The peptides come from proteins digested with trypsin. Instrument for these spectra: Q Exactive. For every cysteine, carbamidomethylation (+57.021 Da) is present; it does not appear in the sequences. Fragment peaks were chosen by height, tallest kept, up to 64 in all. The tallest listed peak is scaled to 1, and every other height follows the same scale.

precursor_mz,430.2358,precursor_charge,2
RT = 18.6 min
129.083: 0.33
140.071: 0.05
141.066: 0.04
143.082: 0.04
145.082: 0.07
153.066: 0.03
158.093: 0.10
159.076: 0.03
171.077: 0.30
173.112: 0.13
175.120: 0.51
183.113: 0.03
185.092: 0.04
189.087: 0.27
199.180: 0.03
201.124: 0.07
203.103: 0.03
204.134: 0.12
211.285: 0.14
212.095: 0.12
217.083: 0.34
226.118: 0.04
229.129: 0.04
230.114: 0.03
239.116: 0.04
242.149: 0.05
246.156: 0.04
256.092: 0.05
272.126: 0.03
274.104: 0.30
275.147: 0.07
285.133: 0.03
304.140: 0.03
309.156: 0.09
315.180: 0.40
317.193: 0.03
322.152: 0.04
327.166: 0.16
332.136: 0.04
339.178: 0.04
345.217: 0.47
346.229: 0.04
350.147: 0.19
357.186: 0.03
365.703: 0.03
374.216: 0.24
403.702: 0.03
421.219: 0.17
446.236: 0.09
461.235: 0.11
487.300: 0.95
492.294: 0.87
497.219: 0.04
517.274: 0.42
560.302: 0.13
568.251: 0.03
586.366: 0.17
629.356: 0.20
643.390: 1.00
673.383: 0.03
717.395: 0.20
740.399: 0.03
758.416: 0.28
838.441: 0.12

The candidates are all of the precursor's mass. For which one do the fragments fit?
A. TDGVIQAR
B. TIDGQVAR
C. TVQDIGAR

TDGVIQAR, listed as A. Matching the b and y ions to the spectrum gives 9 for A, 3 for B and 4 for C.

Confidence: high
What each peak is:
y1-17	158.09
y1	175.12
a2	189.09
b2	217.08
y2-17	229.13
int. IQ	242.15
y2	246.16
b3-18	256.09
int. DGV	272.13
b3	274.10
y3-17	357.19
y3	374.22
y4	487.30
y5	586.37
y6	643.39
y7-18	740.40
y7	758.42